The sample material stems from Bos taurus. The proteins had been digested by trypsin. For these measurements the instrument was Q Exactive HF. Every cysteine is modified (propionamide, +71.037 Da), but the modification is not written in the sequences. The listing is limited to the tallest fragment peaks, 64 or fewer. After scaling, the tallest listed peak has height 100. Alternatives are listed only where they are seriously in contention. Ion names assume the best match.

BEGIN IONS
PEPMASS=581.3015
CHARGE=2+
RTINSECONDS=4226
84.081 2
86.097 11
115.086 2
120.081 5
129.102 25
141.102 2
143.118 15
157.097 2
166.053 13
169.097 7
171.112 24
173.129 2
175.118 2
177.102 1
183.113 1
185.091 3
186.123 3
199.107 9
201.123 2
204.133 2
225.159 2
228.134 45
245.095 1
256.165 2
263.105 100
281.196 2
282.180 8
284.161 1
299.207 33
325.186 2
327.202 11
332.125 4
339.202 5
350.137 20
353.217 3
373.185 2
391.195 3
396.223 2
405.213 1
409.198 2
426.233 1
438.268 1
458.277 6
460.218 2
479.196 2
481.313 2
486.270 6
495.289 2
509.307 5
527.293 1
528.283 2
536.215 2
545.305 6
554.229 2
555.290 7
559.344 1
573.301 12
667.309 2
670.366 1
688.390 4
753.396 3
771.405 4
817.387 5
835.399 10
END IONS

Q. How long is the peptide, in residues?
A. Residues: 12.

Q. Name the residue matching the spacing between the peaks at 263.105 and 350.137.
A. With a residue mass of 87.032, serine (S) matches the gap of 87.032.

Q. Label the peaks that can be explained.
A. y1 = 166.053 | y2 = 263.105 | y3 = 350.137 | y5 = 554.229 | y6 = 667.309 | y8 = 835.399 | b2 = 171.112 | b3 = 228.134 | b4 = 327.202 | b6 = 495.289 | y2-64 = 199.107 | y2-18 = 245.095 | y3-18 = 332.125 | y4-18 = 479.196 | y5-18 = 536.215 | y8-64 = 771.405 | y8-18 = 817.387 | a2 = 143.118 | a4 = 299.207 | int. VG-28 = 129.102 | int. PA-28 = 141.102 | int. VG = 157.097 | int. PA = 169.097 | int. SP = 185.091 | int. VGV = 256.165 | int. PAL = 282.180 | int. GVPA = 325.186 | int. PALG = 339.202 | int. VGVP = 353.217 | int. LGFS = 405.213 | int. PALGF = 486.270 | int. PALGFS = 573.301 | immonium L/I = 86.097 | immonium F = 120.081

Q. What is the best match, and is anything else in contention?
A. AVGVPALGFSPM[+15.9949]
How sure: 99%